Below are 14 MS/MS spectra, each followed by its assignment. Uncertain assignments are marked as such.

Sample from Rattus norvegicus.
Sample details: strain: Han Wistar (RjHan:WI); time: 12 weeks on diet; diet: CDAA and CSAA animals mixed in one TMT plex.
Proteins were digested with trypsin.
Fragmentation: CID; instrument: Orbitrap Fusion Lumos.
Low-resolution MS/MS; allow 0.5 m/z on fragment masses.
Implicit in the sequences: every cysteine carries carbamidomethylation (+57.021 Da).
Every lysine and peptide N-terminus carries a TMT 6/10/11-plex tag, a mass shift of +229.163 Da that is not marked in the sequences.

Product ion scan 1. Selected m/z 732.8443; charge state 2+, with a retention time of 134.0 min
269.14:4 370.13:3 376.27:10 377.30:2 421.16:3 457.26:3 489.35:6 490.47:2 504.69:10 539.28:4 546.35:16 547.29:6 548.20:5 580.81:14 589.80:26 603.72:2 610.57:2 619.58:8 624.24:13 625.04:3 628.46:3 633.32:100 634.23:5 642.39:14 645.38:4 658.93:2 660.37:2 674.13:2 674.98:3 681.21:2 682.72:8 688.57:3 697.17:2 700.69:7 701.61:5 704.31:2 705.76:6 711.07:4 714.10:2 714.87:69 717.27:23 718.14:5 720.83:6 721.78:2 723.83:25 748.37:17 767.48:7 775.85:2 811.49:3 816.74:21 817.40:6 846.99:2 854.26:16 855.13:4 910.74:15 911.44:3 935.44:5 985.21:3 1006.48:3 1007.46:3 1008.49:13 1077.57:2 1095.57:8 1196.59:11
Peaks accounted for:
* 269.14 = y2
* 370.13 = y3
* 457.26 = y4
* 717.27 = y6
* 547.29 = b3
* 748.37 = b5
* 1008.49 = b7
* 1095.57 = b8
* 1196.59 = b9
* 1077.57 = b8-H2O
* 817.40 = a6
* 723.83 = p-H2O²⁺
* 718.14 = y6 M+1
Top candidate: GPYSNPYSTSY
Confidence: 0.99
Mods: only the fixed ones; Precursor error: -2.1 ppm; Organism: Rattus norvegicus; Order not fixed by the main ion series: G1-Y3, S4-N5, P6-Y7, S10-Y11

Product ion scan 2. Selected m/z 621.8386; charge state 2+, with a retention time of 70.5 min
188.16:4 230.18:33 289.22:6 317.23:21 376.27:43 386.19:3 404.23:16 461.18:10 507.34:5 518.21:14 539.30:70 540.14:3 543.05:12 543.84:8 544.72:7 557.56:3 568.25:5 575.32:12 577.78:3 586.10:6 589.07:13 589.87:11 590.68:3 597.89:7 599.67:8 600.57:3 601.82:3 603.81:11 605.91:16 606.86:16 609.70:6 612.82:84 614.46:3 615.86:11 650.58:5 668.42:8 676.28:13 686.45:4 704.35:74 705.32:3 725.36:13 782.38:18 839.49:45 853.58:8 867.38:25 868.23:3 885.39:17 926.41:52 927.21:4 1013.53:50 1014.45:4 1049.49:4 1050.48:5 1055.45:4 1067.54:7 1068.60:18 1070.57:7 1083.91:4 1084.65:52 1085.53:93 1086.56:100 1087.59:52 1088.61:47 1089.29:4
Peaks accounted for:
* 376.27 = y1
* 539.30 = y2
* 668.42 = y3
* 725.36 = y4
* 782.38 = y5
* 839.49 = y6
* 926.41 = y7
* 317.23 = b1
* 404.23 = b2
* 461.18 = b3
* 518.21 = b4
* 575.32 = b5
* 704.35 = b6
* 867.38 = b7
* 386.19 = b2-H2O
* 686.45 = b6-H2O
* 289.22 = a1
* 676.28 = a6
* 612.82 = p-H2O²⁺
* 540.14 = y2 M+1
* 705.32 = b6 M+1
* 868.23 = b7 M+1
Top candidate: SSGGGEYK
Confidence: 0.99
Mods: only the fixed ones; Precursor error: -2.5 ppm; Organism: Rattus norvegicus; Order not fixed by the main ion series: none

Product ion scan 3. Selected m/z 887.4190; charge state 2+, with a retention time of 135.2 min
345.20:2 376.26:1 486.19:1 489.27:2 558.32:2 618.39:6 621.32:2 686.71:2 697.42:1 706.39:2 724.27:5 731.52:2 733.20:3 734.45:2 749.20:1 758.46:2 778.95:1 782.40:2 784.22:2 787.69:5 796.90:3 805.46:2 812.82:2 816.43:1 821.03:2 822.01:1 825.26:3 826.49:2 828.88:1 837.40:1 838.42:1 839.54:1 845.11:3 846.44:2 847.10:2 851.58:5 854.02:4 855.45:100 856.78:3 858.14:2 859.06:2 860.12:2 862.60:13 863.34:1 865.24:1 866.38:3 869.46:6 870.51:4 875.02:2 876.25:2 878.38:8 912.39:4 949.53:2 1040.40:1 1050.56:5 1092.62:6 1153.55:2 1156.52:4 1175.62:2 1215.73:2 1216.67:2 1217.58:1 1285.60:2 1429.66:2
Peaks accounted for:
* 618.39 = y5
* 733.20 = y6
* 1153.55 = y9
* 621.32 = b3
* 1156.52 = b7
* 862.60 = y7-H2O
* 866.38 = a5
* 878.38 = p-H2O²⁺
Top candidate: DYILCM[Oxidation]DESNLR
Confidence: 0.80

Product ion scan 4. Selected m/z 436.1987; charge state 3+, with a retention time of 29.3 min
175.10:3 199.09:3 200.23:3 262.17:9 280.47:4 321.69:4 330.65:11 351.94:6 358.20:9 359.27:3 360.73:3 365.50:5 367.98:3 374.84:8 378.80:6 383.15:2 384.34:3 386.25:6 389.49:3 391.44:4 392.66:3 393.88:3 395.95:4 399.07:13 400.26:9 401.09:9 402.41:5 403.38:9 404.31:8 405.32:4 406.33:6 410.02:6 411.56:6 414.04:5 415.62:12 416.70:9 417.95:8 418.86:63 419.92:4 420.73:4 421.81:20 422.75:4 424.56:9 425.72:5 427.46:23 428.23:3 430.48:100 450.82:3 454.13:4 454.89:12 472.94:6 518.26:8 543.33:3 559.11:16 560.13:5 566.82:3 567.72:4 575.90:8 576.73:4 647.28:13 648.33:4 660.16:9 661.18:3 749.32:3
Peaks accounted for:
* 175.10 = y1
* 262.17 = y2
* 399.07 = y3
* 559.11 = y4
* 660.16 = y5
* 330.65 = y5²⁺
* 358.20 = b1
* 518.26 = b2
* 647.28 = b3
* 374.84 = b4²⁺
* 454.89 = b5²⁺
* 430.48 = p-H2O³⁺
* 560.13 = y4 M+1
* 648.33 = b3 M+1
* 661.18 = y5 M+1
Top candidate: QCETCHSR
Confidence: 0.99
Mods: only the fixed ones; Precursor error: -1.1 ppm; Organism: Rattus norvegicus; Order not fixed by the main ion series: none

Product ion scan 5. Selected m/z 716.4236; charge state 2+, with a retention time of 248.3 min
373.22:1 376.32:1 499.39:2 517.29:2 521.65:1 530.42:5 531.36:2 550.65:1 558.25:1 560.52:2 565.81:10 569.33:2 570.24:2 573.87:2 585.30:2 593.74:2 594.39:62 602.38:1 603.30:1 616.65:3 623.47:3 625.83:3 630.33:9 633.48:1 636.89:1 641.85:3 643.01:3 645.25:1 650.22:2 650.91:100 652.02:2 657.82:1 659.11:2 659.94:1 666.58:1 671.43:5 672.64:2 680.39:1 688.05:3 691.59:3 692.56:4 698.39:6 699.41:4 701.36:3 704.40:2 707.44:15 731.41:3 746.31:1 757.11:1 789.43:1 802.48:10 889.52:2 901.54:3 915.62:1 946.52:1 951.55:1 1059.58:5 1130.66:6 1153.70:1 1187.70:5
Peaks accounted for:
* 701.36 = y8
* 517.29 = b3
* 731.41 = b5
* 889.52 = b7
* 1059.58 = b9
* 1130.66 = b10
* 1187.70 = b11
* 499.39 = b3-H2O
* 630.33 = b4 or y7
* 802.48 = y9 or b6
* 707.44 = p-H2O²⁺
Top candidate: MGVITASGLAGLL
Confidence: 0.99
Mods: only the fixed ones; Precursor error: -3.0 ppm; Order not fixed by the main ion series: M1-V3, I4-T5, A6-S7, G8-L9

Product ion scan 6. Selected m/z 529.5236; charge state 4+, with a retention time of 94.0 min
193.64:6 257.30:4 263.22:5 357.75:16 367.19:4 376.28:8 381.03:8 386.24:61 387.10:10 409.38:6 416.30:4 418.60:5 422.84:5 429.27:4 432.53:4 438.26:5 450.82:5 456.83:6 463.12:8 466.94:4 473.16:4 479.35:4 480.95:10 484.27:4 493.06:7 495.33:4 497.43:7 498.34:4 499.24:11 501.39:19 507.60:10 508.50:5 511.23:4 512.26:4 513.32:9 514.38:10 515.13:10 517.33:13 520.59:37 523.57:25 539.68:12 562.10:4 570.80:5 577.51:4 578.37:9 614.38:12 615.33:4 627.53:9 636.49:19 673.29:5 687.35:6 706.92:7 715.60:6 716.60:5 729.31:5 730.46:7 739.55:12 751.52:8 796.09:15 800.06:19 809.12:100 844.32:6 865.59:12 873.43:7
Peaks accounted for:
* 386.24 = y3
* 499.24 = y4
* 614.38 = y5
* 729.31 = y6
* 844.32 = y7
* 479.35 = y8²⁺
* 578.37 = y10²⁺
* 739.55 = y13²⁺
* 796.09 = y14²⁺
* 367.19 = b1
* 480.95 = b7²⁺
* 636.49 = b10²⁺
* 751.52 = b12²⁺
* 501.39 = b12³⁺
* 809.12 = b13²⁺
* 539.68 = b13³⁺
* 865.59 = b14²⁺
* 627.53 = b10-H2O²⁺
* 800.06 = b13-H2O²⁺
* 387.10 = y3 M+1
* 615.33 = y5 M+1
Top candidate: HSALGQHPTIN[Deamidated]DDLPNR
Confidence: 0.95
Mods: deamidation on N11; Precursor error: -2.6 ppm; Organism: Rattus norvegicus; Order not fixed by the main ion series: S2-A3, G5-H7, P8-T9, P15-R17

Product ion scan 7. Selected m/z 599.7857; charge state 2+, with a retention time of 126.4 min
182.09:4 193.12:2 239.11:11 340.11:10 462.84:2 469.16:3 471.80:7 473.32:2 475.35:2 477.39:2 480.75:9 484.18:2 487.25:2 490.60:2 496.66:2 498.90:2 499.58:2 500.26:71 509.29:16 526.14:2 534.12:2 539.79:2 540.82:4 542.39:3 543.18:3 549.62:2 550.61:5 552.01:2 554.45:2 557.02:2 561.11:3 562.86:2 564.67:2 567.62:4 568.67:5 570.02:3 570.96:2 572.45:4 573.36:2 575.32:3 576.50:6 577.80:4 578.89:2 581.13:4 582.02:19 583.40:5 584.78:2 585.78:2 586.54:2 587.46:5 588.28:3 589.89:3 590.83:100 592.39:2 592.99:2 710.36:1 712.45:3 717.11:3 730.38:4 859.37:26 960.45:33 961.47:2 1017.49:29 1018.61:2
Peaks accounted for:
* 182.09 = y1
* 239.11 = y2
* 340.11 = y3
* 469.16 = y4
* 730.38 = b4
* 859.37 = b5
* 960.45 = b6
* 1017.49 = b7
* 583.40 = b3-H2O
* 712.45 = b4-H2O
* 590.83 = p-H2O²⁺
* 961.47 = b6 M+1
* 1018.61 = b7 M+1
Top candidate: ELEEETGY
Confidence: 0.98
Mods: only the fixed ones; Precursor error: -3.0 ppm; Organism: Rattus norvegicus; Order not fixed by the main ion series: E1-E4

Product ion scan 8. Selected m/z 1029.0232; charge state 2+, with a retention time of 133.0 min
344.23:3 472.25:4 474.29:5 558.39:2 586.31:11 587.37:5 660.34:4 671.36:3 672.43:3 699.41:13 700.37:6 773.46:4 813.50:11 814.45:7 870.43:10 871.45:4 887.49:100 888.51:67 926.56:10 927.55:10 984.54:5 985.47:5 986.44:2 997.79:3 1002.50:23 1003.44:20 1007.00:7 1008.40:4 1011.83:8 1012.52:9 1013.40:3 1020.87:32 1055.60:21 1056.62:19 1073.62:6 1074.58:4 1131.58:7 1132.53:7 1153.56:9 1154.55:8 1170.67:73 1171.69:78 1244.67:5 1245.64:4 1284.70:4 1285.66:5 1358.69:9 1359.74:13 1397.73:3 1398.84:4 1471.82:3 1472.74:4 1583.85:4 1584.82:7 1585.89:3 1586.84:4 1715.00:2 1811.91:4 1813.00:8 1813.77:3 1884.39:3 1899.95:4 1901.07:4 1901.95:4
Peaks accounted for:
* 474.29 = y4
* 660.34 = y6
* 773.46 = y7
* 887.49 = y8
* 1002.50 = y9
* 1131.58 = y10
* 1244.67 = y11
* 1358.69 = y12
* 1471.82 = y13
* 344.23 = b1
* 472.25 = b2
* 586.31 = b3
* 699.41 = b4
* 813.50 = b5
* 926.56 = b6
* 1055.60 = b7
* 1170.67 = b8
* 1284.70 = b9
* 1397.73 = b10
* 1583.85 = b12
* 1811.91 = b14
* 870.43 = y8-NH3
* 984.54 = y9-H2O
* 985.47 = y9-NH3
* 1153.56 = b8-NH3
* 558.39 = a3
* 1020.87 = p-NH3²⁺
* 587.37 = b3 M+1
* 700.37 = b4 M+1
* 871.45 = y8-NH3 M+1
* 888.51 = y8 M+1
* 986.44 = y9-NH3 M+1
* 1154.55 = b8-NH3 M+1
* 1245.64 = y11 M+1
Top candidate: NQNINLEN[Deamidated]NLGEVEAR
Confidence: 0.99
Mods: deamidation on N8; Precursor error: -3.4 ppm; Organism: Rattus norvegicus; Order not fixed by the main ion series: G11-E12, V13-E14, A15-R16

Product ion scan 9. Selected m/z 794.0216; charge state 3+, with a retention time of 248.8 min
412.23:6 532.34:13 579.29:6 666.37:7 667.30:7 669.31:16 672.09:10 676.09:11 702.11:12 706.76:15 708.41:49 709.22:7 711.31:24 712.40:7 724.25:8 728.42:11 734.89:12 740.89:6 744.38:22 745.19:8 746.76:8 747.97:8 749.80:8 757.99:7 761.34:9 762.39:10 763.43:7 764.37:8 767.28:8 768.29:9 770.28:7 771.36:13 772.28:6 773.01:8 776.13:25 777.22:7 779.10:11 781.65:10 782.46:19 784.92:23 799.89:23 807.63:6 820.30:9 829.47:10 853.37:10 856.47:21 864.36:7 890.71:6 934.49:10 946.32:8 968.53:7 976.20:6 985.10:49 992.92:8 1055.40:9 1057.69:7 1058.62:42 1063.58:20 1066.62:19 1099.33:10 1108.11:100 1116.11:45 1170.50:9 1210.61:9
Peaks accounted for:
* 412.23 = y3
* 669.31 = y5
* 782.46 = y6
* 853.37 = y7
* 968.53 = y8
* 1055.40 = y9
* 1170.50 = y10
* 579.29 = b3
* 708.41 = b4
* 934.49 = b6
* 1063.58 = b7
* 1210.61 = b8
* 706.76 = b10²⁺
* 799.89 = b12²⁺
* 856.47 = b13²⁺
* 985.10 = b15²⁺
* 1058.62 = b16²⁺
* 1108.11 = b17²⁺
* 764.37 = b11²⁺ or y6-H2O
* 709.22 = b4 M+1
Top candidate: FAMEPEEFDSDALQEFVM[Oxidation]
Confidence: 0.90
Mods: oxidation on M18; Precursor error: -2.5 ppm; Organism: Rattus norvegicus; Order not fixed by the main ion series: F1-M3, P5-E6, Q14-E15

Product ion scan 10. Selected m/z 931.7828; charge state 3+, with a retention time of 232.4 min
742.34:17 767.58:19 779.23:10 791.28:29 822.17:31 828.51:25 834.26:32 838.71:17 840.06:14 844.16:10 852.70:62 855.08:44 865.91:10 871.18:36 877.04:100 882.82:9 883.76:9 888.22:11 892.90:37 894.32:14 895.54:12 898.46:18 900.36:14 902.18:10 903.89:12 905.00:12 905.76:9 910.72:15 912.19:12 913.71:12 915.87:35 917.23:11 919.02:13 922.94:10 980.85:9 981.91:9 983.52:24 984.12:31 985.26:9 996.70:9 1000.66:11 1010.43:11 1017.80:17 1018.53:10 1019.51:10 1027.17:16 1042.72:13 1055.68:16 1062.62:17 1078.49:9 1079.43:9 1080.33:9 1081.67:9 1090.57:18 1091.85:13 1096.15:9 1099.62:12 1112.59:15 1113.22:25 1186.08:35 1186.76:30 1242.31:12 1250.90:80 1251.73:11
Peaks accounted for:
* 828.51 = y7
* 1090.57 = y9
* 767.58 = b11²⁺
* 852.70 = b13²⁺
* 983.52 = b15²⁺
* 1055.68 = b17²⁺
* 1112.59 = b18²⁺
* 1186.08 = b19²⁺
* 1250.90 = b20²⁺
* 834.26 = b20³⁺
* 877.04 = b21³⁺
Top candidate: FHLDLTHPVEDGIFDSGNFEQF
Confidence: 0.99
Mods: only the fixed ones; Precursor error: -0.7 ppm; Order not fixed by the main ion series: F1-D11, G12-I13, F14-D15, S16-G17

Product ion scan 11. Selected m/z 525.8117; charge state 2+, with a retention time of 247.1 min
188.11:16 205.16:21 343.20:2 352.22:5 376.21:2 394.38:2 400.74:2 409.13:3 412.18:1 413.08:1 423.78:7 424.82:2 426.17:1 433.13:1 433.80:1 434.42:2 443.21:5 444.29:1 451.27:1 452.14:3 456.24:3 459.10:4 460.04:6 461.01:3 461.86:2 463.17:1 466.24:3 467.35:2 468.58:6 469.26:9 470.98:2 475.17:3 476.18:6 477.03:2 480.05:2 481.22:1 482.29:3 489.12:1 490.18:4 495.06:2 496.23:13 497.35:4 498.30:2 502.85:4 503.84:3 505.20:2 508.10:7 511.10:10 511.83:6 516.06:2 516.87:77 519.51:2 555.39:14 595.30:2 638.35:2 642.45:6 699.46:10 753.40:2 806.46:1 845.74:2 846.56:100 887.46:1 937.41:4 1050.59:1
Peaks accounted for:
* 205.16 = y1
* 352.22 = y2
* 409.13 = y3
* 496.23 = y4
* 595.30 = y5
* 456.24 = b2
* 555.39 = b3
* 642.45 = b4
* 699.46 = b5
* 846.56 = b6
* 188.11 = y1-NH3
* 516.87 = p-H2O²⁺
* 497.35 = y4 M+1
Top candidate: LLVSGFW
Confidence: 0.99
Mods: only the fixed ones; Precursor error: -2.3 ppm; Organism: Rattus norvegicus; Order not fixed by the main ion series: L1-L2

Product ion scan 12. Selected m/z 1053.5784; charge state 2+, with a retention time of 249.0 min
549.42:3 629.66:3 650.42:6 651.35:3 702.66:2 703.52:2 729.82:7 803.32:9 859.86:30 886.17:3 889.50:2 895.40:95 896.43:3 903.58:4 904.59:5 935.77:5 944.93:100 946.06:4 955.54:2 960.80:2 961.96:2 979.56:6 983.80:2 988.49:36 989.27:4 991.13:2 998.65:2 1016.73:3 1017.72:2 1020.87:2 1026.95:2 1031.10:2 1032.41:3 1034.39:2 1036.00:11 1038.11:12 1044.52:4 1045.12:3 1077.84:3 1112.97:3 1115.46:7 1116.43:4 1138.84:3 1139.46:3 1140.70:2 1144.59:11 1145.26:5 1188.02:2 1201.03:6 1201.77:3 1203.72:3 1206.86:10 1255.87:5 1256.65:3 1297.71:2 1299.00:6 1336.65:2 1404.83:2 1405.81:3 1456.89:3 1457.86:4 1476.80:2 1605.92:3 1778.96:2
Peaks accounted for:
* 803.32 = y8
* 1203.72 = y12
* 1456.89 = y15
* 549.42 = b3
* 650.42 = b4
* 903.58 = b7
* 1016.73 = b8
* 1404.83 = b12
* 998.65 = b8-H2O
* 1457.86 = b13-H2O
* 988.49 = a8
* 1044.52 = p-H2O²⁺
* 651.35 = b4 M+1
* 1017.72 = b8 M+1
Top candidate: VGYTPGVLTDATAELAVSL
Confidence: 0.90
Mods: only the fixed ones; Precursor error: -1.7 ppm; Order not fixed by the main ion series: V1-Y3, P5-V7, T9-A11, A13-L19

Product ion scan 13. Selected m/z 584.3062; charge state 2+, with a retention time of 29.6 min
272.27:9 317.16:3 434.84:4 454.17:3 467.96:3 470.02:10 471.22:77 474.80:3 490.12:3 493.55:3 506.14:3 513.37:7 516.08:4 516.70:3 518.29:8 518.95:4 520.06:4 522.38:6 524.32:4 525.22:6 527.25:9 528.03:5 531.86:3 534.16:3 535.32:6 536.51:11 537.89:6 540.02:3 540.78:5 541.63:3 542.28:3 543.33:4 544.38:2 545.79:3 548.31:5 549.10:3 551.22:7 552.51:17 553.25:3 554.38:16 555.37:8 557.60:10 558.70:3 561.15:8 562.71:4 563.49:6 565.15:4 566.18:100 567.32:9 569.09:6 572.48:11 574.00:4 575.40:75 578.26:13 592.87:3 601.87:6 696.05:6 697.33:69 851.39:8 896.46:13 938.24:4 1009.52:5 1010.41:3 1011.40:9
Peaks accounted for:
* 272.27 = y2
* 471.22 = y4
* 851.39 = y7
* 317.16 = b1
* 697.33 = b4
* 896.46 = b6
* 554.38 = a3
* 575.40 = p-H2O²⁺
Top candidate: SHQDAQPR
Confidence: 0.80

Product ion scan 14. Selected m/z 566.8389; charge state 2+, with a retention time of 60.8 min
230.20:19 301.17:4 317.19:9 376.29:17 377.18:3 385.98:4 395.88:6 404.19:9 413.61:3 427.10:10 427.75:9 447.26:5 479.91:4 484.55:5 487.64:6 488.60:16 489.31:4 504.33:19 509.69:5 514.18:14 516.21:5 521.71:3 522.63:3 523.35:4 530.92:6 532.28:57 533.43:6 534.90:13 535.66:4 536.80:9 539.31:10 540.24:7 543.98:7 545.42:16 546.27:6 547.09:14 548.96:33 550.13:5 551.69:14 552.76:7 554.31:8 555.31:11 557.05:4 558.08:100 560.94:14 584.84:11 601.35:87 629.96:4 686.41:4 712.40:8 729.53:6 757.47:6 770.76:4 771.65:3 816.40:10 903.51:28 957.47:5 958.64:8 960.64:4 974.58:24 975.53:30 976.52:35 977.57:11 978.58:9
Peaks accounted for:
* 376.29 = y1
* 447.26 = y2
* 601.35 = y4
* 301.17 = y4²⁺
* 729.53 = y5
* 816.40 = y6
* 317.19 = b1
* 404.19 = b2
* 532.28 = b3
* 686.41 = b5
* 757.47 = b6
* 712.40 = y5-NH3
* 514.18 = b3-H2O
* 504.33 = y3 or a3
* 558.08 = p-H2O²⁺
* 377.18 = y1 M+1
* 533.43 = b3 M+1
Top candidate: SSQPGAK
Confidence: 0.99
Mods: only the fixed ones; Precursor error: -1.9 ppm; Organism: Rattus norvegicus; Order not fixed by the main ion series: P4-G5